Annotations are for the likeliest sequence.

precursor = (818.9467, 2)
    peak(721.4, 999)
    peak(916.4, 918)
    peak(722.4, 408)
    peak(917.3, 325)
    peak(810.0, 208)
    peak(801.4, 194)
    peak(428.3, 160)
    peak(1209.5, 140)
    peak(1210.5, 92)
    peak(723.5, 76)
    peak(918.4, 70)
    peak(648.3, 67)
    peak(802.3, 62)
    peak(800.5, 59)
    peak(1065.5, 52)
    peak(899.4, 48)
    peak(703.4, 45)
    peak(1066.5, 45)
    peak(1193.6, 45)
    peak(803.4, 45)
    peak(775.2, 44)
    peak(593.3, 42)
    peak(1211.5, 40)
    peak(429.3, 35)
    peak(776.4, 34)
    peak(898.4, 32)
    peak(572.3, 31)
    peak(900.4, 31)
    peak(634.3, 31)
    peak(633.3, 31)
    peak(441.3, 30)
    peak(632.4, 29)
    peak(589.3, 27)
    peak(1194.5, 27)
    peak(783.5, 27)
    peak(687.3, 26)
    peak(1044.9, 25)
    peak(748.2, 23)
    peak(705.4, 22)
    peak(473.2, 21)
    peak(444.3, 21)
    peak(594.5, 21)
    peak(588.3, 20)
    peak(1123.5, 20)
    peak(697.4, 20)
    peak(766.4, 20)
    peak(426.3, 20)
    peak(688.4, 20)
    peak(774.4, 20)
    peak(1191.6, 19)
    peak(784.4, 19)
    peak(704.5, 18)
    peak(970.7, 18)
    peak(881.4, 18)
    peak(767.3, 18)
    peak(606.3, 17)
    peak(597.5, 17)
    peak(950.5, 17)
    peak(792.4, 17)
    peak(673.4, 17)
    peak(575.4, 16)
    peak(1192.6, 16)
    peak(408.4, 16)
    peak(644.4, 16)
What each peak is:
  428.3 y4
  721.4 y7 +PPV
  1065.5 y10 +DND
  1193.6 y11 +K
  697.4 y13 2+ +SL
  444.3 b5
  572.3 b6 +K
  687.3 b7 +D
  801.4 b8 +N
  916.4 b9 +D
  1209.5 b12 +PPV
  703.4 y7-H2O
  898.4 b9-H2O
  899.4 b9-NH3
  1191.6 b12-H2O
  810.0 prec-H2O 2+
  429.3 y4 isotope
  722.4 y7 isotope
  802.3 b8 isotope
  900.4 b9-NH3 isotope
  917.3 b9 isotope
  1192.6 b12-H2O isotope
  1194.5 y11 isotope
  1210.5 b12 isotope
First choice: AATSLKDNDPPVPLAK
Certainty: 0.99
Also possible: nothing close
Mods: none
Calculated mass: 1635.8832 Da
Precursor error: -2.6 ppm
Share of listed intensity explained: 77%
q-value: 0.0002
Stretches of unproven order: A1-T3, S4-L5, P10-V12, P13-K16

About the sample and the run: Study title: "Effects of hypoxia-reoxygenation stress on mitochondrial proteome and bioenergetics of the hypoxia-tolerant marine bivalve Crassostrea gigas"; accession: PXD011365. Organism of origin: Magallana gigas. Sample conditions: material: gill mitochondria; extract: phosphoprotein-enriched mitochondrial proteins. The proteins were cleaved with trypsin. Fragment tolerance: 0.5 m/z.